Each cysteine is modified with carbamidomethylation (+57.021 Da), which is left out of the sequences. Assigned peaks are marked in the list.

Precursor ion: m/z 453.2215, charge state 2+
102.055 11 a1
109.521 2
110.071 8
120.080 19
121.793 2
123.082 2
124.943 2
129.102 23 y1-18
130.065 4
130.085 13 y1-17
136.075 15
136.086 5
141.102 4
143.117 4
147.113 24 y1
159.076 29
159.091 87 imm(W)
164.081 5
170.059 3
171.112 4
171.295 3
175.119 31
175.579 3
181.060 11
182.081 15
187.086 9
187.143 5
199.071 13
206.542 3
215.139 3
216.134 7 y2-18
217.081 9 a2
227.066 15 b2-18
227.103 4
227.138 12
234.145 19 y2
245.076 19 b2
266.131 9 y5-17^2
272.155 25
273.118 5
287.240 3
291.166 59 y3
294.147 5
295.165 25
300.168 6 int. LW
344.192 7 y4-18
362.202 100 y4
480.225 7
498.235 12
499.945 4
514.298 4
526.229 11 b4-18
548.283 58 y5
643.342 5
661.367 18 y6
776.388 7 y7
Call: EDLWAGSK, confident, 99%
Mods: none | Chemical formula: C40H60N10O14 | Monoisotopic mass: 904.4290 Da | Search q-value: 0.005

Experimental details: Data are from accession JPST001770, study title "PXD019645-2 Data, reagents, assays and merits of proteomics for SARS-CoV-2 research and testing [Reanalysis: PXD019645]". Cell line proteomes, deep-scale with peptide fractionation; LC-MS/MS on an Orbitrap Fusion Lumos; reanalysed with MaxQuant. Protein digestion was performed with trypsin. Spectrometer: Orbitrap Fusion Lumos.